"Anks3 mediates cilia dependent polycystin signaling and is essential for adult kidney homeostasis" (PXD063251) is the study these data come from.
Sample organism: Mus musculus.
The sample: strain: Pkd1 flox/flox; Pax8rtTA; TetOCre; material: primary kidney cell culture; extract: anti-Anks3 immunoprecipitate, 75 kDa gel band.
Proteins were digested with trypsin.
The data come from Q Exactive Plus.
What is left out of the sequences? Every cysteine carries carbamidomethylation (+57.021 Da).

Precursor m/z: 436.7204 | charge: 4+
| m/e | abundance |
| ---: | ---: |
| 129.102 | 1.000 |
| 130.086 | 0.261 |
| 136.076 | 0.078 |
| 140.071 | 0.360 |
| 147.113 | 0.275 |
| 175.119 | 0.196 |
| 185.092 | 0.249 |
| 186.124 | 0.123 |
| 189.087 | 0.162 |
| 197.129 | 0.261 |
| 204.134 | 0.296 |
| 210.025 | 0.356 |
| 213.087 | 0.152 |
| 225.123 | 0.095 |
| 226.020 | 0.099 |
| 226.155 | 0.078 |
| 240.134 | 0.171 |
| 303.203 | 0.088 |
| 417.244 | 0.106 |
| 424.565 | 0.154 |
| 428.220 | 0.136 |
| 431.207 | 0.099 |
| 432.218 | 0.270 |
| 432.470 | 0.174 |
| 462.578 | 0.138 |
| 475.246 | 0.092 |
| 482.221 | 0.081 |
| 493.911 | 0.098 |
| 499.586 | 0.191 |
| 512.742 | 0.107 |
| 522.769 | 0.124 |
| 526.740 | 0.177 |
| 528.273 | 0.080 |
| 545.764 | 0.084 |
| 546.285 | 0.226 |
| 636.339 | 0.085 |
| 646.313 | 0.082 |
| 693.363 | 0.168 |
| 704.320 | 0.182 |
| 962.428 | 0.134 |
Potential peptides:
1) QTENARPSGEKENVGK	high
Modified residues: none
Formula: C70H118N24O28
Calculated mass: 1742.8547 Da
Intensity explained: 53%
Protein's organism: Mus musculus
Precursor neutral mass: 1742.852 Da
Fragment assignments:
  129.102 y(1)-18
  130.086 y(1)-17
  147.113 y(1)
  186.124 y(2)-18
  204.134 y(2)
  213.087 b(2)-17
  303.203 y(3)
  417.244 y(4)
  424.565 y(12)(3+)
  432.218 parent-18(4+)
  432.470 parent-17(4+)
  462.578 y(13)(3+)
  522.769 y(10)(2+)
  526.740 b(10)-18(2+)
  528.273 y(5)-18
  546.285 y(5)
  636.339 y(12)(2+)
  693.363 y(13)(2+)